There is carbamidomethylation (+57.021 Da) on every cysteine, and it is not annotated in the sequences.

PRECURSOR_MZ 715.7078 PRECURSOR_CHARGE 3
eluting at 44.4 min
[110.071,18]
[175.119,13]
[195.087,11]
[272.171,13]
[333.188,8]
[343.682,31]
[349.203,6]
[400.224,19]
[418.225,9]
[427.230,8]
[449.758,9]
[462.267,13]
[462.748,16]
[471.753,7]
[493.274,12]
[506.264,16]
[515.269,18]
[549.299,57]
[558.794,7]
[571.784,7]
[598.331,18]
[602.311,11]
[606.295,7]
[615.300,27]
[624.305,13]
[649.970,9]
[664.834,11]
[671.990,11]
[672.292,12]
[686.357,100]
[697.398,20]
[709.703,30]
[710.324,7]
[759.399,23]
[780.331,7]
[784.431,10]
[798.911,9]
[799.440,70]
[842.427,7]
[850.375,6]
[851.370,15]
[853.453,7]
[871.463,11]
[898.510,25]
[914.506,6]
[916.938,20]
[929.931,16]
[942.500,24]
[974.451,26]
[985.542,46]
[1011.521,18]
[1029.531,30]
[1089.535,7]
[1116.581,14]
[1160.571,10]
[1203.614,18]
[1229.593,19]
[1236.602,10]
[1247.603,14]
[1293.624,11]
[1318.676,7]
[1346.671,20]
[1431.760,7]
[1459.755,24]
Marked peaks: 175.119 -> y1 +R, 462.267 -> y4 +SSL, 549.299 -> y5 +S, 686.357 -> y6 +H, 343.682 -> y6++, 799.440 -> y7 +L, 400.224 -> y7++, 898.510 -> y8 +V, 449.758 -> y8++, 985.542 -> y9 +S, 493.274 -> y9++, 1116.581 -> y10 +M, 558.794 -> y10++, 1203.614 -> y11 +S, 602.311 -> y11++, 598.331 -> b6, 697.398 -> b7 +V, 349.203 -> b7++, 784.431 -> b8 +S, 871.463 -> b9 +S, 942.500 -> b10 +A, 471.753 -> b10++, 1029.531 -> b11 +S, 515.269 -> b11++, 1160.571 -> b12 +M, 1247.603 -> b13 +S, 624.305 -> b13++, 1346.671 -> b14 +V, 1459.755 -> b15 +L, 798.911 -> b16++ +H, 842.427 -> b17++ +S, 853.453 -> b9-H2O, 427.230 -> b9-H2O++, 462.748 -> b10-H2O++, 1011.521 -> b11-H2O, 506.264 -> b11-H2O++, 571.784 -> b12-H2O++, 1229.593 -> b13-H2O, 615.300 -> b13-H2O++, 664.834 -> b14-H2O++, 914.506 -> a10, 1318.676 -> a14, 1431.760 -> a15, 709.703 -> prec-H2O+++, 110.071 -> imm H
First choice: RPGTSVVSSASMSVLHSSSLR - confident, 99%
PTMs: none
Formula: C88H153N29O31S
Calculated monoisotopic mass: 2144.1008 Da
Precursor error: +0.4 ppm
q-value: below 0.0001
Source protein: Ankyrin repeat and IBR domain-containing protein 1 (ANKIB1, Q9P2G1)
Location: 809-829
Measured neutral mass: 2144.102 Da
Order not shown by the fragments: R1-V6, S18-L20

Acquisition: Organism(s): Homo sapiens. The study asks how the lysosomal protein TMEM55B coordinates cellular responses to oxidative stress. GFP-tagged TMEM55B (wild type or the PPXY-motif mutant P66A) was immunoprecipitated from U2OS cells treated with or without sodium arsenite, and the interactors and ubiquitination sites of TMEM55B were identified by mass spectrometry. Sample conditions: strain: U2OS; material: cells; genotype: overexpression of TMEM55B-GFP; extract: GFP immunoprecipitation, gel bands. For digestion, trypsin was used. Acquired on Orbitrap Fusion Lumos with HCD.